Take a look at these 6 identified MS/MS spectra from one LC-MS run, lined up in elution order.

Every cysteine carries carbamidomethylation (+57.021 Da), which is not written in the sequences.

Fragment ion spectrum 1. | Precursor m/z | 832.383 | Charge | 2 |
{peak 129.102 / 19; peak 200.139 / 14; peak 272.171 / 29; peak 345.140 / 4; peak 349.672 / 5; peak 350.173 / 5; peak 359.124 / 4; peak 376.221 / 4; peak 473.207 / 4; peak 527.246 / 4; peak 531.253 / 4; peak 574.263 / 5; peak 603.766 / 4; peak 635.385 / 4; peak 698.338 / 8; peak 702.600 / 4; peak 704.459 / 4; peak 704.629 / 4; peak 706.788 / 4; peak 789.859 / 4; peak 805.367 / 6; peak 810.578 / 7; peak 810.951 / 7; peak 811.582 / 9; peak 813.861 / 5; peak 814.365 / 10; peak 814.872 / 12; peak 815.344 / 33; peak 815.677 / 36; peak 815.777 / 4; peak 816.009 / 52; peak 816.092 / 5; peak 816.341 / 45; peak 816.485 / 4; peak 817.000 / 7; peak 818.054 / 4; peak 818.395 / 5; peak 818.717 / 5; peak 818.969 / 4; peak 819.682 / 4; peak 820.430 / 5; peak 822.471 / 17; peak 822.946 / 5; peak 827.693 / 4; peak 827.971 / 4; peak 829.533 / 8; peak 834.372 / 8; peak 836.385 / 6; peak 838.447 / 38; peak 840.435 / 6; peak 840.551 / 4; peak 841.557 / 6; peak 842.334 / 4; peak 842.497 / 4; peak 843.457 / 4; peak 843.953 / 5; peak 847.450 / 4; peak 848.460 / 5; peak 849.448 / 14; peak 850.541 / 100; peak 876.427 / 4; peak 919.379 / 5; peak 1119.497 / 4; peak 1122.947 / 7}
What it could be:
1. AGESSLGGEMTISGDPR (high, 90%)
Calculated mass: 1662.7519 Da
Fragment annotation: 272.171 -> y(2) | 531.253 -> y(5) | 876.427 -> y(8) | 1119.497 -> y(11) | 345.140 -> b(4) | 919.379 -> b(10) | 527.246 -> b(6)-H2O

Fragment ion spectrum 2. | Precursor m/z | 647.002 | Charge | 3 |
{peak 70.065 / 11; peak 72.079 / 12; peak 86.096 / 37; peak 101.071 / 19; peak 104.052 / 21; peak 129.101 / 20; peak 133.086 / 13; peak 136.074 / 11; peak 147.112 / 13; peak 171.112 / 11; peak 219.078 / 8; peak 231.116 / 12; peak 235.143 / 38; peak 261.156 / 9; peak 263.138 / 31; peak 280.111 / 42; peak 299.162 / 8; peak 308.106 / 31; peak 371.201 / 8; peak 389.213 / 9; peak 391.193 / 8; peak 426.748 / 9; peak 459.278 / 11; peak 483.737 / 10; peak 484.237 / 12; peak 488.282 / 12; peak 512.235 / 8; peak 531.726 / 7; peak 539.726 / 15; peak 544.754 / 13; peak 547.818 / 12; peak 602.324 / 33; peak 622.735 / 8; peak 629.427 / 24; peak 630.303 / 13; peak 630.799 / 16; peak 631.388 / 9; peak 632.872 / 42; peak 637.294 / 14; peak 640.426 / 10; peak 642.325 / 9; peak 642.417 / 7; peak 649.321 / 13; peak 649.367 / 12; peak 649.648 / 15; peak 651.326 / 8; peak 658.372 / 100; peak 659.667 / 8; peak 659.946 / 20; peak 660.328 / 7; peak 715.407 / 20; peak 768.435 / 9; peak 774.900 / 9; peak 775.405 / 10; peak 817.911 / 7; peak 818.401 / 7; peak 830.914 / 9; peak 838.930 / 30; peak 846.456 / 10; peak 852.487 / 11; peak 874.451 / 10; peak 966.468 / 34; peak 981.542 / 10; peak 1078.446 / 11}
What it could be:
1. YVQACSHLQPDPVVGLR (high, 90%)
Calculated mass: 1937.9782 Da
Fragment annotation: 640.426 -> y(6) | 852.487 -> y(8) | 426.748 -> y(8) 2+ | 774.900 -> y(14) 2+ | 838.930 -> y(15) 2+ | 263.138 -> b(2) | 391.193 -> b(3) | 235.143 -> a(2) | 70.065 -> Imm-P | 72.079 -> Imm-V | 86.096 -> Imm-L/I | 101.071 -> Imm-Q | 136.074 -> Imm-Y | 775.405 -> y(14) 2+ 13C

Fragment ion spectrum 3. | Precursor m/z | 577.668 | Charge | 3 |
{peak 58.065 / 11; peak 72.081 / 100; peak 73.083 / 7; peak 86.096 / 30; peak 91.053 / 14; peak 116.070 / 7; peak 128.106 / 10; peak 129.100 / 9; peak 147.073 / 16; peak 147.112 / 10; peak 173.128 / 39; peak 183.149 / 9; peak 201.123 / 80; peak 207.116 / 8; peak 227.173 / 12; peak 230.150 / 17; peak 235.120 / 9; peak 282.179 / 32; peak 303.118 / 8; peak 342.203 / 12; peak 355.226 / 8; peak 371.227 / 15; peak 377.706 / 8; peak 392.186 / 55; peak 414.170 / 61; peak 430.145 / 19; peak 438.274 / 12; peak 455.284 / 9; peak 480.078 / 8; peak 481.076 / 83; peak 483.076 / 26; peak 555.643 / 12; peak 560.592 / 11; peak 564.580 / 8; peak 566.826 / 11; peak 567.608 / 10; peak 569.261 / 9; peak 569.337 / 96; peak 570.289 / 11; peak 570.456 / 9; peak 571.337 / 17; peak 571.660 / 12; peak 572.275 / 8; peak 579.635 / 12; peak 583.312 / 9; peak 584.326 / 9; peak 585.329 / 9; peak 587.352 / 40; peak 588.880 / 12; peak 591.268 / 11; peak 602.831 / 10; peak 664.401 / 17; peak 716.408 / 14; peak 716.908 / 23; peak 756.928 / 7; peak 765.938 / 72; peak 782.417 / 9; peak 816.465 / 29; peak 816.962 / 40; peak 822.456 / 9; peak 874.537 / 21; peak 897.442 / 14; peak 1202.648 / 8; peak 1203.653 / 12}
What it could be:
1. VTVTKPCAPIVTFGIK (high, 90%)
Calculated mass: 1729.9801 Da
Fragment annotation: 147.112 -> y(1) | 664.401 -> y(6) | 874.537 -> y(8) | 1202.648 -> y(11) | 716.408 -> y(13) 2+ | 765.938 -> y(14) 2+ | 816.465 -> y(15) 2+ | 201.123 -> b(2) | 756.928 -> y(14)-H2O 2+ | 282.179 -> b(3)-H2O | 173.128 -> a(2) | 571.660 -> parent-H2O 3+ | 72.081 -> Imm-V | 86.096 -> Imm-L/I | 73.083 -> Imm-V 13C | 716.908 -> y(13) 2+ 13C | 816.962 -> y(15) 2+ 13C

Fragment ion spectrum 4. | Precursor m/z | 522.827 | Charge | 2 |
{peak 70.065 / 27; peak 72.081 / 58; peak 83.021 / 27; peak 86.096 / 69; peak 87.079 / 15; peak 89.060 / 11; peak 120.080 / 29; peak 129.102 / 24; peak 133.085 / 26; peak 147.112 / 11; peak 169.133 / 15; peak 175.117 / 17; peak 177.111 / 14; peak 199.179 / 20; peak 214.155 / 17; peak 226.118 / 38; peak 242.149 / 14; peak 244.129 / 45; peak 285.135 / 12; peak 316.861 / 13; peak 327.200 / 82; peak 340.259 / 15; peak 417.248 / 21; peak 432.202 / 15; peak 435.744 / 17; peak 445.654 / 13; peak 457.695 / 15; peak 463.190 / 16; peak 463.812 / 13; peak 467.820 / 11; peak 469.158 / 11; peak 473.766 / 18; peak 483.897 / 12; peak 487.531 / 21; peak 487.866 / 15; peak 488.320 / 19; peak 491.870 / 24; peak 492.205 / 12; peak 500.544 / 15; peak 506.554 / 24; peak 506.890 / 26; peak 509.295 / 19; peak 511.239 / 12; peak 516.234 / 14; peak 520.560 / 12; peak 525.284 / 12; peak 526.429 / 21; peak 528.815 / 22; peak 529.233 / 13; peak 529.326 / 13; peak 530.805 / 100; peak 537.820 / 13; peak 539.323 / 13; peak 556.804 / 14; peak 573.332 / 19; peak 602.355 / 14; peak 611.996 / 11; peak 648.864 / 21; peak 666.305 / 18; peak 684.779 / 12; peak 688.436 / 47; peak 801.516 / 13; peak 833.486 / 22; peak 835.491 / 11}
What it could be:
1. GSVLSLSLLR (high, 90%)
Calculated mass: 1043.6339 Da
Fragment annotation: 175.117 -> y(1) | 488.320 -> y(4) | 688.436 -> y(6) | 801.516 -> y(7) | 244.129 -> b(3) | 226.118 -> b(3)-H2O | 539.323 -> b(6)-H2O | 72.081 -> Imm-V | 86.096 -> Imm-L/I

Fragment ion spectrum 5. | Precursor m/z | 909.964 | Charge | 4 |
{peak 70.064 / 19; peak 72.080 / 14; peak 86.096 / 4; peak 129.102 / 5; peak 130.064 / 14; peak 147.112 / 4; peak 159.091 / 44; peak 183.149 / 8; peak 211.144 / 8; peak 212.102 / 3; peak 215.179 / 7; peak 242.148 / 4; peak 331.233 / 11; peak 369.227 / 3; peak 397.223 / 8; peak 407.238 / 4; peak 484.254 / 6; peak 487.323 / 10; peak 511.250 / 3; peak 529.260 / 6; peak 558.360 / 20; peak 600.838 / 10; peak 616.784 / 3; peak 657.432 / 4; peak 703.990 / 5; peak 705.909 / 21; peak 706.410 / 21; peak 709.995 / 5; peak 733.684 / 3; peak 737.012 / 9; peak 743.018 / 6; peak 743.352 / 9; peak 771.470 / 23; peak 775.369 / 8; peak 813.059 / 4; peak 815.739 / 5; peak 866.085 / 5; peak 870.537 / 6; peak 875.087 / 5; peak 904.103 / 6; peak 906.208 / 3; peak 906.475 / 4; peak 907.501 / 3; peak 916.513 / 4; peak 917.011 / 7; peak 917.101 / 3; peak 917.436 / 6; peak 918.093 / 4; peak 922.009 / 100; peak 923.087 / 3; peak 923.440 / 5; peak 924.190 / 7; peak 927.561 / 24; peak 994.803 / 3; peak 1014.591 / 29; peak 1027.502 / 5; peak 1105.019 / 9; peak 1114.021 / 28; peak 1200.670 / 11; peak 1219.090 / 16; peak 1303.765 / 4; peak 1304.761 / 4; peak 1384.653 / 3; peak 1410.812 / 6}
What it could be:
1. LGVHPTSCHGWIIGEHGDSSVPLWSGVNVAGVALK (high, 90%)
Calculated mass: 3635.8307 Da
Fragment annotation: 147.112 -> y(1) | 331.233 -> y(3) | 487.323 -> y(5) | 558.360 -> y(6) | 657.432 -> y(7) | 771.470 -> y(8) | 870.537 -> y(9) | 927.561 -> y(10) | 1014.591 -> y(11) | 1200.670 -> y(12) | 600.838 -> y(12) 2+ | 1410.812 -> y(14) | 705.909 -> y(14) 2+ | 407.238 -> b(4) | 616.784 -> b(11) 2+ | 709.995 -> b(20) 3+ | 1114.021 -> b(21) 2+ | 743.018 -> b(21) 3+ | 775.369 -> b(22) 3+ | 1219.090 -> b(23) 2+ | 813.059 -> b(23) 3+ | 875.087 -> b(24) 3+ | 904.103 -> b(25) 3+ | 129.102 -> y(1)-H2O | 1105.019 -> b(21)-H2O 2+ | 183.149 -> internal PL-CO | 211.144 -> internal PL | 397.223 -> internal PLW | 484.254 -> internal PLWS | 70.064 -> Imm-P | 72.080 -> Imm-V | 86.096 -> Imm-L/I | 159.091 -> Imm-W | 706.410 -> y(14) 2+ 13C | 743.352 -> b(21) 3+ 13C

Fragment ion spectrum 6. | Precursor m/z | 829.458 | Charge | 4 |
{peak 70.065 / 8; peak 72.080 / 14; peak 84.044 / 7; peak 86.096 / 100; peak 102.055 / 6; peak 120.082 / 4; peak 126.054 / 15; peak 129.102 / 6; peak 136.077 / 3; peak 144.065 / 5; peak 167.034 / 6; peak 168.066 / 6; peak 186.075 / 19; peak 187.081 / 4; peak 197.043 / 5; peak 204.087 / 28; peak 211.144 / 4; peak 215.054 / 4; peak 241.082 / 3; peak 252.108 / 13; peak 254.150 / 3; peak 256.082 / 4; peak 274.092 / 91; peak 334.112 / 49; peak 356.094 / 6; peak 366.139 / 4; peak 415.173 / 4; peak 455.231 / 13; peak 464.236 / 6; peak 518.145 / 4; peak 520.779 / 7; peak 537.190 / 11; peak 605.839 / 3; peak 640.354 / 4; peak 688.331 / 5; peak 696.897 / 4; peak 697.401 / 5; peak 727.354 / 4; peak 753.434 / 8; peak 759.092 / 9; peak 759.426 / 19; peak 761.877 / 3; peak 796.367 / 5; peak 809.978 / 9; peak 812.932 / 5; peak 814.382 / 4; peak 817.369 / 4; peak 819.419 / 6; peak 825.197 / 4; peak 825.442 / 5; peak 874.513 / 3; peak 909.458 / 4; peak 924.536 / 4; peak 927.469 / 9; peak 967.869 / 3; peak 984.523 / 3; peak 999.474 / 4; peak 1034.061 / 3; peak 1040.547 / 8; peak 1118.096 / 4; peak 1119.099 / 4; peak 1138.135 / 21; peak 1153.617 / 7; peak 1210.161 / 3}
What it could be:
1. NHYGGVVSLIPIVLDLMKEWIAHSEKLPR (high, 90%)
Calculated mass: 3313.8009 Da
Fragment annotation: 812.932 -> y(13) 2+ | 1138.135 -> y(19) 2+ | 759.092 -> y(19) 3+ | 252.108 -> b(2) | 415.173 -> b(3) | 727.354 -> b(7) | 814.382 -> b(8) | 927.469 -> b(9) | 464.236 -> b(9) 2+ | 1040.547 -> b(10) | 520.779 -> b(10) 2+ | 796.367 -> b(8)-H2O | 909.458 -> b(9)-H2O | 455.231 -> b(9)-H2O 2+ | 825.197 -> parent-NH3 4+ | 70.065 -> Imm-P | 72.080 -> Imm-V | 84.044 -> Imm-E-H2O | 86.096 -> Imm-L/I | 102.055 -> Imm-E | 136.077 -> Imm-Y | 759.426 -> y(19) 3+ 13C | 825.442 -> parent-NH3 4+ 13C

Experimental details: Organism of origin: Equus caballus. The study examines how cryopreservation changes the proteome of stallion spermatozoa. It uses a split-sample design: each ejaculate was divided into a fresh aliquot and a frozen-thawed aliquot. Samples were pooled per stallion before LC-MS/MS proteomics. Enzyme: trypsin. Dissociation method: CID.